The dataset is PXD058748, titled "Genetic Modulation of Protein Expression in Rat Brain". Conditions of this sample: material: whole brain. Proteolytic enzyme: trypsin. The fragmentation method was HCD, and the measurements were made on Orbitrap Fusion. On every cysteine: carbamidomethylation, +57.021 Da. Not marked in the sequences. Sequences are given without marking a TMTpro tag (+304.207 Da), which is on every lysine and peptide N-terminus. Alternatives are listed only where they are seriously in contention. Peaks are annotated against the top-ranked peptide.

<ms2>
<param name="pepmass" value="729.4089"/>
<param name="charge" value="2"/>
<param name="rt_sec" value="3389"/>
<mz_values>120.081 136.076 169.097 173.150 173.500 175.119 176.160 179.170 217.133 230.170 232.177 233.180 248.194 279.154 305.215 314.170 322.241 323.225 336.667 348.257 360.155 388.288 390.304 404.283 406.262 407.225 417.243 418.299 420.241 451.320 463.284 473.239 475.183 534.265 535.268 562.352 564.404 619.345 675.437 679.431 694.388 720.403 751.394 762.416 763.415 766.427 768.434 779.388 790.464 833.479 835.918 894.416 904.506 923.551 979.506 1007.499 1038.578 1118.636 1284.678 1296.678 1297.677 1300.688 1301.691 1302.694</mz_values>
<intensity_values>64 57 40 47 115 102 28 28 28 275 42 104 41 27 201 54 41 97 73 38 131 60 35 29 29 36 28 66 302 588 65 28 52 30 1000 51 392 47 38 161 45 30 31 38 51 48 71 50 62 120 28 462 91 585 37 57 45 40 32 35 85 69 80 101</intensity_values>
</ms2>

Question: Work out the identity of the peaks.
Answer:
120.081 immonium F
305.215 cleaved tag
360.155 internal DPF
420.241 b1
451.320 y1
473.239 internal PFDI
475.183 internal DPFD
535.268 b2
564.404 y2
679.431 y3
720.403 precursor-H2O++
751.394 a4
779.388 b4
894.416 b5
923.551 y5
979.506 a6
1007.499 b6
1038.578 y6

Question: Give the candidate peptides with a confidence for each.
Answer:
#1 DDPFDIK, highly likely, 95%
Likely co-fragmented peptide: IGSLDNITHVPGGGNK [z=3] - b3 562.352, b4 675.437, b5 790.464, y6 833.479, b6 904.506, b8 1118.636